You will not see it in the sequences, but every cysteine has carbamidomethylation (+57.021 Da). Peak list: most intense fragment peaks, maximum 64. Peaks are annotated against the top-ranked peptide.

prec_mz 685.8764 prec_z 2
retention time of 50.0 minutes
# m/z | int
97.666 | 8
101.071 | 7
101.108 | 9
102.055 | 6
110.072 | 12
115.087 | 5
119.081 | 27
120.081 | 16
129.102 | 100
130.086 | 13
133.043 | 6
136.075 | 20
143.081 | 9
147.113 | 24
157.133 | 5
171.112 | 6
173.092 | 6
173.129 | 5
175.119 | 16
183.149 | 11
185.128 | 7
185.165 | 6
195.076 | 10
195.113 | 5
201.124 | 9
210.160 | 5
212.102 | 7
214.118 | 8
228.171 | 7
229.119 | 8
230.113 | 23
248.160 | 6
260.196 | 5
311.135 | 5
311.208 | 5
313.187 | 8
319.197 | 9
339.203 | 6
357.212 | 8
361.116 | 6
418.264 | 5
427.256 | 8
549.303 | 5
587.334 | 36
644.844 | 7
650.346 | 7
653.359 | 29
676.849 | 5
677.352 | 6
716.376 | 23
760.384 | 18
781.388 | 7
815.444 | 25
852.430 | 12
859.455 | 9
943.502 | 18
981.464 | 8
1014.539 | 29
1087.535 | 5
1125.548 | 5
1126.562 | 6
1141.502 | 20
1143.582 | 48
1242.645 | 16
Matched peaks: 175.119 [y1 +R], 587.334 [y5], 716.376 [y6 +E], 815.444 [y7 +V], 943.502 [y8 +Q], 1014.539 [y9 +A], 1143.582 [y10 +E], 1242.645 [y11 +V], 228.171 [b2 +KV], 357.212 [b3 +E], 1126.562 [y10-NH3], 210.160 [b2-H2O], 339.203 [b3-H2O], 101.108 [a1], 101.071 [Imm-Q], 102.055 [Imm-E]
Hits: {"KVEAQVEPMIAR": "99%"}
Modified residues: none
Formula: C59H103N17O18S
Calculated monoisotopic mass: 1369.7388 Da
Error: -0.4 ppm
Bonds covered: 8 of 11
Order taken from the database: P8-A11

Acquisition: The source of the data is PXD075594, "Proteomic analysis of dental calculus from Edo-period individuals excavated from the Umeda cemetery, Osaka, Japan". Conditions of this sample: organism: Homo sapiens; material: dental calculus (archaeological). The proteins had been digested by trypsin. Peptides were fragmented with HCD and the spectra were recorded on Q Exactive Plus.